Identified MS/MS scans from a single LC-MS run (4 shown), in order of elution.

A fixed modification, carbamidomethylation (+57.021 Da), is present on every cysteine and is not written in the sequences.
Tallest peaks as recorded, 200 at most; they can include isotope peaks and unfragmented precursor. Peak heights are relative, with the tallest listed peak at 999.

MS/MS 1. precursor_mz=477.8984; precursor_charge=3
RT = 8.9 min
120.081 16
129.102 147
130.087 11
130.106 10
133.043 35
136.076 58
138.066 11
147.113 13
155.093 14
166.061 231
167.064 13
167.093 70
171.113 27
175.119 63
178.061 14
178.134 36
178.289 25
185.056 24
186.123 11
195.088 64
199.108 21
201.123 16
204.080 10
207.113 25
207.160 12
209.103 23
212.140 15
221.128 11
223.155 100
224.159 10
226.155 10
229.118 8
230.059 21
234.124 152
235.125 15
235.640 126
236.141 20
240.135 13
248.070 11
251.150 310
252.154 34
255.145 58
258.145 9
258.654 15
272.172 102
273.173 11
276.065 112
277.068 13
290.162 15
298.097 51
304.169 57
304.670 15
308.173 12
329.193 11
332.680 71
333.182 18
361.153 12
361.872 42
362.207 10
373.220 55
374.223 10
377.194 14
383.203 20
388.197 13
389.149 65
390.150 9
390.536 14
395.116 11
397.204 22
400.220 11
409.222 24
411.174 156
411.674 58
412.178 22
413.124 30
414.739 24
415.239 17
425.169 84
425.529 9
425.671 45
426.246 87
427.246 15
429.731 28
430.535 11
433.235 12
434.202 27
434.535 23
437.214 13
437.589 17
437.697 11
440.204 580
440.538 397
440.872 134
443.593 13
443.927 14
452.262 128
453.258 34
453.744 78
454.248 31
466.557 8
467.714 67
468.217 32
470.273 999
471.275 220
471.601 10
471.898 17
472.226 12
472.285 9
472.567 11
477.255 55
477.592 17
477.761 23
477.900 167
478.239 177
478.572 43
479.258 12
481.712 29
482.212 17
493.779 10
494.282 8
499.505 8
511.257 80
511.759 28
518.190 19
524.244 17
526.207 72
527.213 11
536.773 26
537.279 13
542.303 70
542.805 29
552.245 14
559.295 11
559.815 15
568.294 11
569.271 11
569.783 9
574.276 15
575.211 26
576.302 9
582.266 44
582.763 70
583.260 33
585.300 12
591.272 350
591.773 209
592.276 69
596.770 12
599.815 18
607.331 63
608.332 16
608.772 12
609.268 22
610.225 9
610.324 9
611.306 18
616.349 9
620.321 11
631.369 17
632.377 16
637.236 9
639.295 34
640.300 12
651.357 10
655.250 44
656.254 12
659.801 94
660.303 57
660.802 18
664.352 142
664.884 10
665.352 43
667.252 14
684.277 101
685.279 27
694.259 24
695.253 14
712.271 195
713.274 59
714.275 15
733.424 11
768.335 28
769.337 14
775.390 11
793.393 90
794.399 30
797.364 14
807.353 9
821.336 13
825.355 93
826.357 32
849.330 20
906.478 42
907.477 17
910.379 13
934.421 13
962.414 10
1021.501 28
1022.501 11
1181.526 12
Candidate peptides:
  IHCDLEGHPTPR (very high)
Annotation:
| m/z | ion |
|---|---|
| 133.04 | Imm-C(cam) |
| 167.09 | internal GH-CO |
| 171.11 | internal PT-CO |
| 175.12 | y1 |
| 195.09 | internal GH |
| 199.11 | internal PT |
| 201.12 | internal DL-CO |
| 223.16 | a2 |
| 224.16 | a2 13C |
| 229.12 | internal DL |
| 235.64 | y4^2 |
| 236.14 | y4^2 13C |
| 248.07 | internal CD-CO |
| 251.15 | b2 |
| 252.15 | b2 13C |
| 255.15 | y2-NH3 |
| 272.17 | y2 |
| 273.17 | y2 13C |
| 276.07 | internal CD |
| 277.07 | internal CD 13C |
| 298.10 | internal HC |
| 304.17 | y5^2 |
| 304.67 | y5^2 13C |
| 332.68 | y6^2 |
| 333.18 | y6^2 13C |
| 373.22 | y3 |
| 374.22 | y3 13C |
| 388.20 | y7-H2O^2 |
| 389.15 | internal CDL |
| 390.15 | internal CDL 13C |
| 397.20 | y7^2 |
| 413.12 | internal HCD |
| 437.21 | internal LEGH |
| 440.20 | y11^3 |
| 440.54 | y11^3 13C |
| 440.87 | y11^3 13C2 |
| 452.26 | y4-H2O |
| 453.74 | y8^2 |
| 454.25 | y8^2 13C |
| 470.27 | y4 |
| 471.28 | y4 13C |
| 471.90 | p-H2O^3 |
| 472.23 | p-NH3^3 |
| 477.90 | p^3 |
| 478.24 | p^3 13C |
| 478.57 | p^3 13C2 |
| 481.71 | b8^2 |
| 482.21 | b8^2 13C |
| 511.26 | y9^2 |
| 511.76 | y9^2 13C |
| 518.19 | internal CDLE |
| 526.21 | b4 |
| 527.21 | b4 13C |
| 582.27 | y10-H2O^2 |
| 582.76 | y10-NH3^2 |
| 583.26 | y10-NH3^2 13C |
| 591.27 | y10^2 |
| 591.77 | y10^2 13C |
| 592.28 | y10^2 13C2 |
| 607.33 | y5 |
| 608.33 | y5 13C |
| 639.30 | b5 |
| 640.30 | b5 13C |
| 659.80 | y11^2 |
| 660.30 | y11^2 13C |
| 660.80 | y11^2 13C2 |
| 664.35 | y6 |
| 665.35 | y6 13C |
| 768.34 | b6 |
| 769.34 | b6 13C |
| 775.39 | y7-H2O |
| 793.39 | y7 |
| 794.40 | y7 13C |
| 797.36 | a7 |
| 807.35 | b7-H2O |
| 825.36 | b7 |
| 826.36 | b7 13C |
| 906.48 | y8 |
| 907.48 | y8 13C |
| 934.42 | a8 |
| 962.41 | b8 |
| 1021.50 | y9 |
| 1022.50 | y9 13C |

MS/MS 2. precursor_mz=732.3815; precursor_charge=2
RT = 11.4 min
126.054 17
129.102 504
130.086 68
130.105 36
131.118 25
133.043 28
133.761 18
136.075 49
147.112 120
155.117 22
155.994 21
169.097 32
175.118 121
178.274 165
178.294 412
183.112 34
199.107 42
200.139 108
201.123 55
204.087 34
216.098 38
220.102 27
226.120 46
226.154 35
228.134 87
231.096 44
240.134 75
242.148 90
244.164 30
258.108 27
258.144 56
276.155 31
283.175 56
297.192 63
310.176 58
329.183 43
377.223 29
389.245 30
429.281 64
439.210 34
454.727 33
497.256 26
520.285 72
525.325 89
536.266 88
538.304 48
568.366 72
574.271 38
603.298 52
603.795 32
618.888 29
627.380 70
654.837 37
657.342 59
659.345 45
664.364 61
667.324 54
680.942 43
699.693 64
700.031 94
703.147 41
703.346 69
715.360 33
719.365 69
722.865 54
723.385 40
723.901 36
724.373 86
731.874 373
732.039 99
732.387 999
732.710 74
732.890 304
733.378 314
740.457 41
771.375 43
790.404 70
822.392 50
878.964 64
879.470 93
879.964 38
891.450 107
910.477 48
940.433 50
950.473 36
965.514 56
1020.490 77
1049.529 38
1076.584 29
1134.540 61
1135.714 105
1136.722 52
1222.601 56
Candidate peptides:
  LQQEAMVKPYEK (very high)
Annotation:
| m/z | ion |
|---|---|
| 129.10 | y1-H2O |
| 130.09 | y1-NH3 |
| 130.11 | y1-H2O 13C |
| 136.08 | Imm-Y |
| 147.11 | y1 |
| 242.15 | b2 |
| 258.14 | y2-H2O |
| 276.16 | y2 |
| 439.21 | y3 |
| 536.27 | y4 |
| 603.30 | y10-NH3^2 |
| 603.80 | y10-NH3^2 13C |
| 664.36 | y5 |
| 667.32 | y11-NH3^2 |
| 723.39 | p-H2O^2 |
| 910.48 | b8-H2O |
| 965.51 | y8 |
| 1222.60 | y10 |

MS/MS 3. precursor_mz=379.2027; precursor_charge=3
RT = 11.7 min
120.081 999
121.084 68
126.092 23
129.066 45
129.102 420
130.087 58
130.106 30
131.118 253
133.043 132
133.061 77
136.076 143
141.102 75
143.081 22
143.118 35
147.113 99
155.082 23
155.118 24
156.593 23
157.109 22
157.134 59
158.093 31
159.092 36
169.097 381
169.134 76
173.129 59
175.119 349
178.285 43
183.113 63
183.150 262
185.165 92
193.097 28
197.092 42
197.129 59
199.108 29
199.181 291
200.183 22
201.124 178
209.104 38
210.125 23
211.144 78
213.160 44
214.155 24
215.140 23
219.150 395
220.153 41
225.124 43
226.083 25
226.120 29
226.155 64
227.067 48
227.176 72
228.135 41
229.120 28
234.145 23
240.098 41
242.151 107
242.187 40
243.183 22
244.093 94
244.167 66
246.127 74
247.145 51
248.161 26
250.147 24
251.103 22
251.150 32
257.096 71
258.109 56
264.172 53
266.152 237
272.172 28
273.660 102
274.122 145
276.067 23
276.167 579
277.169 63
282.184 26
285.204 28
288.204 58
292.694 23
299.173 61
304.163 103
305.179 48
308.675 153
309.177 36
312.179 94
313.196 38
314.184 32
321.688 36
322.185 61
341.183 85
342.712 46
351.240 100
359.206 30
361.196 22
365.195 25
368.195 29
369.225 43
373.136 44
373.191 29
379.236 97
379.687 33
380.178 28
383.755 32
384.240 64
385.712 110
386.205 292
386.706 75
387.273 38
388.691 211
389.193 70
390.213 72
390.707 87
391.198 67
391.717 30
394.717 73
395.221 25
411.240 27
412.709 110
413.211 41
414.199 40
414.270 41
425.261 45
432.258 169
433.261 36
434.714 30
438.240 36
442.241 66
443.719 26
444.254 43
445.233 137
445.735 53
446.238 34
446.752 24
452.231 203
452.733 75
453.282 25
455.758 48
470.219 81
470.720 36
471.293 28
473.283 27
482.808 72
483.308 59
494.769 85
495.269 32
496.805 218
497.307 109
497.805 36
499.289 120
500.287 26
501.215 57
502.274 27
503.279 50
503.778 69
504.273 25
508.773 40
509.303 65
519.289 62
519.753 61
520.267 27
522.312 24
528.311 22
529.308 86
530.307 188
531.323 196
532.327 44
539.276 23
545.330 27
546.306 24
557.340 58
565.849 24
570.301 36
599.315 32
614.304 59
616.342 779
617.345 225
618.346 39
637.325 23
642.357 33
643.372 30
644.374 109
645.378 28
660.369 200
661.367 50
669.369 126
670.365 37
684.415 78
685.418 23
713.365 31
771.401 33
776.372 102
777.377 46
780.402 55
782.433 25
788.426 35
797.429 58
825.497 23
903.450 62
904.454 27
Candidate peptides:
  FVLCPKDTR (very high)
Annotation:
| m/z | ion |
|---|---|
| 120.08 | Imm-F |
| 121.08 | Imm-F 13C |
| 133.04 | Imm-C(cam) |
| 157.11 | y1-H2O |
| 158.09 | y1-NH3 |
| 175.12 | y1 |
| 219.15 | a2 |
| 220.15 | a2 13C |
| 247.15 | b2 |
| 276.17 | y2 |
| 277.17 | y2 13C |
| 308.68 | y5^2 |
| 309.18 | y5^2 13C |
| 341.18 | internal PKD |
| 373.19 | internal VLC |
| 388.69 | y6^2 |
| 389.19 | y6^2 13C |
| 391.20 | y3 |
| 445.23 | y7^2 |
| 445.74 | y7^2 13C |
| 446.24 | y7^2 13C2 |
| 494.77 | y8^2 |
| 495.27 | y8^2 13C |
| 501.22 | internal CPKD |
| 519.29 | y4 |
| 599.32 | y5-NH3 |
| 616.34 | y5 |
| 617.35 | y5 13C |
| 618.35 | y5 13C2 |
| 776.37 | y6 |
| 777.38 | y6 13C |

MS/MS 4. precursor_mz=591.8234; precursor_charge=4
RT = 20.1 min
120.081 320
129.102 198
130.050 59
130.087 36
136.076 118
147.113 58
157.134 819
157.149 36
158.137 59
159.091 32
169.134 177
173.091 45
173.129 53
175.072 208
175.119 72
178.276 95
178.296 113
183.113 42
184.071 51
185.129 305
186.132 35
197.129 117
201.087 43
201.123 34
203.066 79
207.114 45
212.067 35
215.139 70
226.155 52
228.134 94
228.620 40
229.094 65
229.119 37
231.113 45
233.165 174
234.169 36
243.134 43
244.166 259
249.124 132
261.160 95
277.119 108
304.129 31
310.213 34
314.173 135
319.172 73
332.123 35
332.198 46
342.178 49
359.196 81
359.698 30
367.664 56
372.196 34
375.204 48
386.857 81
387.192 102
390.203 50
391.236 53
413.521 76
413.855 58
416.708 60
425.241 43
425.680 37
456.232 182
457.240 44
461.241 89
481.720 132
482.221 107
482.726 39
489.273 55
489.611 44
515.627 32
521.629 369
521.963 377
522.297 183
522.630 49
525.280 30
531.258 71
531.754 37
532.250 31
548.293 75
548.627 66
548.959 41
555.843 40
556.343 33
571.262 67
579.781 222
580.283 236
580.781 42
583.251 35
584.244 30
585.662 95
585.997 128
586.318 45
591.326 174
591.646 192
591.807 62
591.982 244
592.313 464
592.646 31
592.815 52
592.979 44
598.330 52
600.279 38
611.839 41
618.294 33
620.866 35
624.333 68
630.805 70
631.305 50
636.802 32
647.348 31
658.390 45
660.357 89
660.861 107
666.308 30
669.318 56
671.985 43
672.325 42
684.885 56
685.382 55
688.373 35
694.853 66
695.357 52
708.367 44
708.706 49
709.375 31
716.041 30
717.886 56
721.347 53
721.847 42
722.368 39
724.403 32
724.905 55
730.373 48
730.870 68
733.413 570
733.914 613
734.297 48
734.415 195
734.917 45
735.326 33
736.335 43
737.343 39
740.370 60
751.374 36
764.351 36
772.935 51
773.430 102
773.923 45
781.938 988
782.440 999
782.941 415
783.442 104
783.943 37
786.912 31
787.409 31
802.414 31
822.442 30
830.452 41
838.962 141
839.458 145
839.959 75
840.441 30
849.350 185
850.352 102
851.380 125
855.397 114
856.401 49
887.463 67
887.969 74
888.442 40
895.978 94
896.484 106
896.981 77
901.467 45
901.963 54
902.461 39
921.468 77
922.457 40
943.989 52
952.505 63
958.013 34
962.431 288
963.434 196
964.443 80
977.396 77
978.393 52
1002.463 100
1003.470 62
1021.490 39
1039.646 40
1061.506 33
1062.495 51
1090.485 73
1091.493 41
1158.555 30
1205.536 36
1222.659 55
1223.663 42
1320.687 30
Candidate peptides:
  AIEFLNNPPEEAPRKPGIFPK (very high)
Annotation:
| m/z | ion |
|---|---|
| 120.08 | Imm-F |
| 129.10 | y1-H2O |
| 130.09 | y1-NH3 |
| 147.11 | y1 |
| 157.13 | a2 |
| 158.14 | a2 13C |
| 185.13 | b2 |
| 186.13 | b2 13C |
| 226.16 | y2-H2O |
| 244.17 | y2 |
| 314.17 | b3 |
| 342.18 | internal LNN |
| 375.20 | internal FLN |
| 390.20 | internal IEF |
| 391.24 | y3 |
| 461.24 | b4 |
| 489.27 | y13^3 |
| 489.61 | y13^3 13C |
| 521.63 | y14^3 |
| 521.96 | y14^3 13C |
| 522.30 | y14^3 13C2 |
| 522.63 | y14^3 13C3 |
| 555.84 | y10^2 |
| 556.34 | y10^2 13C |
| 658.39 | y6 |
| 684.89 | y12^2 |
| 685.38 | y12^2 13C |
| 688.37 | b6 |
| 724.40 | y13-H2O^2 |
| 724.91 | y13-NH3^2 |
| 733.41 | y13^2 |
| 733.91 | y13^2 13C |
| 734.42 | y13^2 13C2 |
| 734.92 | y13^2 13C3 |
| 772.94 | y14-H2O^2 |
| 773.43 | y14-NH3^2 |
| 781.94 | y14^2 |
| 782.44 | y14^2 13C |
| 782.94 | y14^2 13C2 |
| 783.44 | y14^2 13C3 |
| 802.41 | b7 |
| 830.45 | y15-NH3^2 |
| 838.96 | y15^2 |
| 839.46 | y15^2 13C |
| 839.96 | y15^2 13C2 |
| 887.46 | y16-NH3^2 |
| 887.97 | y16-NH3^2 13C |
| 895.98 | y16^2 |
| 896.48 | y16^2 13C |
| 896.98 | y16^2 13C2 |
| 1039.65 | y9 |
Probable second peptide in the scan: DSFDDRGPSLNPVLDYDHGSR (4+), giving y1 175.12, b2 203.07, y3 319.17, y4 456.23, y5 571.26, y7 849.35, y8 962.43, b9 977.40, y9 1061.51, b10 1090.49, y10 1158.56

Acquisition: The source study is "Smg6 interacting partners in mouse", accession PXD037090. Material from Mus musculus was analysed. Experimental condition: material: chromatoid body from testis; genotype: control (Smg6 floxed, Ngn3-Cre negative); extract: DDX4 immunoprecipitation (chromatoid body isolation). Proteins were subjected to digestion with trypsin. Data were collected with HCD fragmentation on LTQ Orbitrap Elite.